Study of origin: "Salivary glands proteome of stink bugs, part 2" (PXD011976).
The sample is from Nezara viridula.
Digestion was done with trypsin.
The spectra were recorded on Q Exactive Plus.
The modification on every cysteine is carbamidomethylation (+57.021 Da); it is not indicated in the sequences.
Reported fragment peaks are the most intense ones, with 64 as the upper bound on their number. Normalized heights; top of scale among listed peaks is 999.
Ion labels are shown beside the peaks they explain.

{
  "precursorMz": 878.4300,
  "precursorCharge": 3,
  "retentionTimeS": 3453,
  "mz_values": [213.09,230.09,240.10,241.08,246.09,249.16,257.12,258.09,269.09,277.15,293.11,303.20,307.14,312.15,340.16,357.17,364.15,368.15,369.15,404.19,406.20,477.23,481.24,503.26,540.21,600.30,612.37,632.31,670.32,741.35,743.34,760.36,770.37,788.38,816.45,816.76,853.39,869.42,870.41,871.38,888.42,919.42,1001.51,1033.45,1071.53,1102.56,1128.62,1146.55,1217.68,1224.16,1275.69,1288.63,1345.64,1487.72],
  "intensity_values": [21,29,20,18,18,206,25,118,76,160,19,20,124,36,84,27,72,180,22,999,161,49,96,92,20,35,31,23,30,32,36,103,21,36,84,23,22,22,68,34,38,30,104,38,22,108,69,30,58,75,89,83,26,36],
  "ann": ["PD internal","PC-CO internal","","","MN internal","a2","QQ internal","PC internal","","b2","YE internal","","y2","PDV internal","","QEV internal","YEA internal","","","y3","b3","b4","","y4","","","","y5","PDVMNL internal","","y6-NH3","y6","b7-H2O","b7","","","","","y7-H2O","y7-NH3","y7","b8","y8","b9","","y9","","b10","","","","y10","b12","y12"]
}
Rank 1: IYEAPDVMNLAQWTLQQEVPCK
Probability correct: 0.99
Cleavages seen: 16 of 21
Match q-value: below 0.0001
Taxon: Nezara viridula